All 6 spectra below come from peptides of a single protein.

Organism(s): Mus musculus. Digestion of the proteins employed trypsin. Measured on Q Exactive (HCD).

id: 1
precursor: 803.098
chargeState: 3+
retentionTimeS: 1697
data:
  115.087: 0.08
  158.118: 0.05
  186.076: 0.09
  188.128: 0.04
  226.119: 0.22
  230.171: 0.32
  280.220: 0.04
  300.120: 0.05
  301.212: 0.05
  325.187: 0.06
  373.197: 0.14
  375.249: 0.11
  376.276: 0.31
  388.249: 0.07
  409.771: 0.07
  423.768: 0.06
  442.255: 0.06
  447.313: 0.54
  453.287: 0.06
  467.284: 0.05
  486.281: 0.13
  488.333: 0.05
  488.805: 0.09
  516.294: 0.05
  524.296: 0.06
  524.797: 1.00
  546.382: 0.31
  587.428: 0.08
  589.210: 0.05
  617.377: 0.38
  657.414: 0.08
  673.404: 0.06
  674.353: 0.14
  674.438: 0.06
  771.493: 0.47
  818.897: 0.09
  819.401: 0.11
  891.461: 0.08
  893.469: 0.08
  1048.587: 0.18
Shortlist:
- [TMT6plex]-K[TMT6plex]MGASDPSDSSDPQVAK[TMT6plex]	0.99
Peaks accounted for: y1 376.276, y2 447.313, y3 546.382, y4 674.438, y5 771.493, b1 587.428, b3++ 388.249, b4++ 423.768, b5++ 467.284, b6 1048.587, b6++ 524.797, b9++ 674.353, b12++ 818.897, y4-NH3 657.414, PQ internal 226.119, SDP internal 300.120, PQV internal 325.187, PSDSSD internal 589.210, intact tag 230.171, b12++ iso1 819.401

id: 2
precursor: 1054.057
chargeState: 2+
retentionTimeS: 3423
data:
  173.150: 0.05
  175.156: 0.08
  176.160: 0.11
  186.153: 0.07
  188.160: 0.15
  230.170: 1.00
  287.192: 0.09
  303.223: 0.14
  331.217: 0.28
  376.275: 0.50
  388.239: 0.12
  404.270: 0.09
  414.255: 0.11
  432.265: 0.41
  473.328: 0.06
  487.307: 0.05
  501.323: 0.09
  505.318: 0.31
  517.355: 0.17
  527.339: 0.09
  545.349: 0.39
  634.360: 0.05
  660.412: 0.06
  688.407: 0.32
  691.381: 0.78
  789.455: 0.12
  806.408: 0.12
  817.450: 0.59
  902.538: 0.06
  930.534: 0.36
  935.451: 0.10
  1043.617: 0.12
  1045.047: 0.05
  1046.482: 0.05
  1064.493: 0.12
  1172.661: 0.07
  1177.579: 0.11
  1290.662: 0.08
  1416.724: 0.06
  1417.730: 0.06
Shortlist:
- [TMT6plex]-TTLE[Methyl]ELLEEDGEEK[TMT6plex]	0.90
Peaks accounted for: y1 376.275, y2 505.318, y3 634.360, y4 691.381, y5 806.408, y6 935.451, y7 1064.493, y8 1177.579, y9 1290.662, b1 331.217, b2 432.265, b3 545.349, b4 688.407, b5 817.450, b6 930.534, b7 1043.617, b8 1172.661, b10 1416.724, y2-H2O 487.307, y7-H2O 1046.482, b2-H2O 414.255, b3-H2O 527.339, a1 303.223, a2 404.270, a3 517.355, a4 660.412, a5 789.455, a6 902.538, p-H2O++ 1045.047, intact tag 230.170, b10 iso1 1417.730

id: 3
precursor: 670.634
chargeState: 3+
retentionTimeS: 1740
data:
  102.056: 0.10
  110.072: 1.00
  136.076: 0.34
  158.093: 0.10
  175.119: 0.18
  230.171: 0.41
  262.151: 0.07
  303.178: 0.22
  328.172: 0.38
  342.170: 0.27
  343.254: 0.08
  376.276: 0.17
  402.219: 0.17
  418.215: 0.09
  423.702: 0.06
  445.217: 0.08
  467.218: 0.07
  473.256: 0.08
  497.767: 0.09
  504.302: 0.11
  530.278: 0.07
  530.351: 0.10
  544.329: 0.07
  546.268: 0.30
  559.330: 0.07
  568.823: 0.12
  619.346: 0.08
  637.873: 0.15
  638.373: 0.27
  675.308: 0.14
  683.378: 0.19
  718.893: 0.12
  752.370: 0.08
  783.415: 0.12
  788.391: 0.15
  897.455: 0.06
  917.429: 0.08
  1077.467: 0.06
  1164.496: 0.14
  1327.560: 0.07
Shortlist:
- [TMT6plex]-GDAGH[Oxidation]YSC[Carbamidomethyl]EIENEAGR	0.90
Peaks accounted for: y1 175.119, y3 303.178, y5 546.268, y6 675.308, y7 788.391, y8 917.429, y9 1077.467, y10 1164.496, y11 1327.560, b2 402.219, b3 473.256, b4 530.278, b5++ 342.170, b6++ 423.702, b7++ 467.218, y1-NH3 158.093, E immonium 102.056, H immonium 110.072, Y immonium 136.076, intact tag 230.171

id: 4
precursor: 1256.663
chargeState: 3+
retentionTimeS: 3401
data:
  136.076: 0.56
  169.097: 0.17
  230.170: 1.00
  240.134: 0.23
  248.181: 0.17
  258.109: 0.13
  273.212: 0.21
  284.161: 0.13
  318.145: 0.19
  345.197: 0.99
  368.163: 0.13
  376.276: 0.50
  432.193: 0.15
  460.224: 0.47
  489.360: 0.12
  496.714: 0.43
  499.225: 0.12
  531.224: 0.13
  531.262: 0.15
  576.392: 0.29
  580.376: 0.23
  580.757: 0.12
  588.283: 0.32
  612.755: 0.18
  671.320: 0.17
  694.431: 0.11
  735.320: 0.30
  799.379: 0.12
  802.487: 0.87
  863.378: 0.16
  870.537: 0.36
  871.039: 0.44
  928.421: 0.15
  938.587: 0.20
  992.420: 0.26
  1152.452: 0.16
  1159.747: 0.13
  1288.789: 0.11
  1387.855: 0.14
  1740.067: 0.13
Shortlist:
- [TMT6plex]-N[Deamidated]DAGM[Oxidation]QEC[Carbamidomethyl]YATLSVLEPAAIVEK[TMT6plex]PESIK[TMT6plex]	0.99
Peaks accounted for: y1 376.276, y2 489.360, y3 576.392, y5 802.487, y6 1159.747, y6++ 580.376, y7 1288.789, y8 1387.855, y8++ 694.431, y12 1740.067, y12++ 870.537, b1 345.197, b2 460.224, b3 531.262, b4 588.283, b5 735.320, b6 863.378, b7 992.420, b8 1152.452, b5-CH4SO 671.320, b6-CH4SO 799.379, b7-CH4SO 928.421, PA internal 169.097, PAA internal 240.134, QE internal 258.109, Y immonium 136.076, intact tag 230.170, y12++ iso1 871.039

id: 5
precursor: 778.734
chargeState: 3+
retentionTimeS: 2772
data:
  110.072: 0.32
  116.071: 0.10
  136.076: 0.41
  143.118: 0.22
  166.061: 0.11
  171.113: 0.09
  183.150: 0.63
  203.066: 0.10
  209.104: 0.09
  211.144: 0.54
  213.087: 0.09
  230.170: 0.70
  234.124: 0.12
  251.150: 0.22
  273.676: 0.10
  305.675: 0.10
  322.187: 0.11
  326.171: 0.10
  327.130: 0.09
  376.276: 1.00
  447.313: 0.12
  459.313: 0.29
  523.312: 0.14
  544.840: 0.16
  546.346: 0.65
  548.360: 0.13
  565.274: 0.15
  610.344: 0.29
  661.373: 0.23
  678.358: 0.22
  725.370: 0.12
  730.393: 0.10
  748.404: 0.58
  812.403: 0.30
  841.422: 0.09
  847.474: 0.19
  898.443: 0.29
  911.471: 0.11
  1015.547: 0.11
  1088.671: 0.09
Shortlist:
- IHAENLYGISDPLVSDSM[Oxidation]K[TMT6plex]	0.99
Peaks accounted for: y1 376.276, y2 523.312, y3 610.344, y3++ 305.675, y4 725.370, y5 812.403, y6 911.471, b2 251.150, b3 322.187, b5 565.274, b6 678.358, b7 841.422, b8 898.443, y2-CH4SO 459.313, y3-CH4SO 546.346, y3-CH4SO++ 273.676, y4-CH4SO 661.373, y5-CH4SO 748.404, y6-CH4SO 847.474, GI-CO internal 143.118, GI internal 171.113, PL-CO internal 183.150, SD internal 203.066, HA internal 209.104, PL internal 211.144, DP internal 213.087, DPL internal 326.171, H immonium 110.072, Y immonium 136.076, intact tag 230.170

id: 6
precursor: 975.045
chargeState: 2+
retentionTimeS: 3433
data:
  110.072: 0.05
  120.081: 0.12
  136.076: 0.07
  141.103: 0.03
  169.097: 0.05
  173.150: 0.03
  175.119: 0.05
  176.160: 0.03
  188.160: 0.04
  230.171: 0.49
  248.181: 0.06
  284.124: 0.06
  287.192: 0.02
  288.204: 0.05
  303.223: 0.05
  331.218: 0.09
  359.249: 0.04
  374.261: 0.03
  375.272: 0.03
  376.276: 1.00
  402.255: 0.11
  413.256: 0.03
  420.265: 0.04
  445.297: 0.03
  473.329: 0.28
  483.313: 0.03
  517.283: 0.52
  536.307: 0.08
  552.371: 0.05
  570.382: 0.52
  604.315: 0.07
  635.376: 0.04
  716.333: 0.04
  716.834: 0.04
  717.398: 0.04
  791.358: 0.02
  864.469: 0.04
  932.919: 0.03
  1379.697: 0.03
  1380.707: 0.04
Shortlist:
- [TMT6plex]-TAN[Deamidated]SIFLTWDPPK[TMT6plex]	0.99
Peaks accounted for: y1 376.276, y2 473.329, y3 570.382, b1 331.218, b2 402.255, b3 517.283, b4 604.315, b5 717.398, b6 864.469, b10 1379.697, y1-NH3 359.249, y3-H2O 552.371, a1 303.223, a2 374.261, F immonium 120.081, intact tag 230.171, b10 iso1 1380.707

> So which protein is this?
Titin (Ttn, A2ASS6).